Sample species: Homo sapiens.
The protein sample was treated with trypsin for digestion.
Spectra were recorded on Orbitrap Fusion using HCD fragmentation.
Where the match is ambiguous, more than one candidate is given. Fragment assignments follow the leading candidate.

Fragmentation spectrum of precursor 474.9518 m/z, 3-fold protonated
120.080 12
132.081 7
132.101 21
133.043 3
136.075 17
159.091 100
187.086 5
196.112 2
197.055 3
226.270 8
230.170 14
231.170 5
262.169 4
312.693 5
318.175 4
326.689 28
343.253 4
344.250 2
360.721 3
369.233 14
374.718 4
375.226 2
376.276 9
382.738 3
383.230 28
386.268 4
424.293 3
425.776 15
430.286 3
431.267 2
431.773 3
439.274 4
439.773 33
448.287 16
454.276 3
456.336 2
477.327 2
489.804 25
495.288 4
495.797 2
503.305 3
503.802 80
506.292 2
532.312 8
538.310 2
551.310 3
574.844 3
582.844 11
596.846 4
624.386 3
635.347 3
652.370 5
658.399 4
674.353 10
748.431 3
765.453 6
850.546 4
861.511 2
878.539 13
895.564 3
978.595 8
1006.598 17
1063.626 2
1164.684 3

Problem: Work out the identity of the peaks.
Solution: 132.10 (y1 +L) | 231.17 (y2 +V) | 386.27 (b1 +[TMT6plex]-R) | 262.17 (b2++ +H) | 652.37 (b3 +E) | 326.69 (b3++) | 765.45 (b4 +I) | 383.23 (b4++) | 878.54 (b5 +L) | 439.77 (b5++) | 1006.60 (b6 +Q) | 503.80 (b6++) | 596.85 (b7++ +W) | 635.35 (b3-NH3) | 318.18 (b3-NH3++) | 748.43 (b4-NH3) | 374.72 (b4-NH3++) | 861.51 (b5-NH3) | 495.29 (b6-NH3++) | 850.55 (a5) | 159.09 (imm(W)) | 230.17 (intact tag)

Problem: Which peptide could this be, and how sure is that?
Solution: [TMT6plex]-RHEILQWVL - 99%

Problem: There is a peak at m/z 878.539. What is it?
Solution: The peak at m/z 878.539 is assigned to b5, which represents the first 5 residues (RHEIL), charge 1+.

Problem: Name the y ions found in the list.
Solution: y1 and y2.

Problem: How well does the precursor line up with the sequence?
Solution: Calc. m/z 474.9521, error -0.7 ppm.

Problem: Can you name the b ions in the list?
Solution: b1, b2, b3, b4, b5, b6 and b7.